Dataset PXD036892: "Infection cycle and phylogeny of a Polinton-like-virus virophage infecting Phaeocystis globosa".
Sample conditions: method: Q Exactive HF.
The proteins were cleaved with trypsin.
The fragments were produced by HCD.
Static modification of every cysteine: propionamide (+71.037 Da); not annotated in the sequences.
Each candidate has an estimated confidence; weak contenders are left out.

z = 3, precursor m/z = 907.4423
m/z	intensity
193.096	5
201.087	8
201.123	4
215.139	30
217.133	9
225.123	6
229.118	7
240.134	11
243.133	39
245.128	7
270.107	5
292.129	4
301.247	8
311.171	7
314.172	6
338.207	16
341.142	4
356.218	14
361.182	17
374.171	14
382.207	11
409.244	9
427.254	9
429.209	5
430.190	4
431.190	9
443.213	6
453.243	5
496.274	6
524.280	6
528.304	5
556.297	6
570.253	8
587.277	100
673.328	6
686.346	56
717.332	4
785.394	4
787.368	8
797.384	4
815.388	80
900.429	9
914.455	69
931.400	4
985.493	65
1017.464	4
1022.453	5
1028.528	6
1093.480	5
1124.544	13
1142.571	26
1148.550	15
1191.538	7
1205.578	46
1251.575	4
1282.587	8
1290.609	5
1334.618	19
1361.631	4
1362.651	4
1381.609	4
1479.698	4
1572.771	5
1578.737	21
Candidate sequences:
1. ELLAESAADKNPFEGYAVEVPEGER: high, 99%
Mass error: +2.7 ppm
Bonds covered: 16 of 24
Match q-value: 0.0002
Stretches of unproven order: E1-L2, S6-D9, P12-F13, P21-E22, G23-R25
Matched peaks: int AE (201.09), int VE-CO (201.12), a2 (215.14), int PF-CO (217.13), b2-H2O (225.12), int VE (229.12), b2 (243.13), int PF (245.13), int GYA (292.13), int LAE (314.17), b3-H2O (338.21), b3 (356.22), y3 (361.18), int PFE (374.17), b4-H2O (409.24), b4 (427.25), int ADKN (429.21), int PFEG (431.19), a5 (528.30), b5 (556.30), y5-NH3 (570.25), y5 (587.28), y6 (686.35), y7-H2O (797.38), y7 (815.39), b9 (900.43), y8 (914.46), y9 (985.49), b10 (1028.53), b11 (1142.57), y10 (1148.55), y11 (1205.58), y12 (1334.62), y14 (1578.74)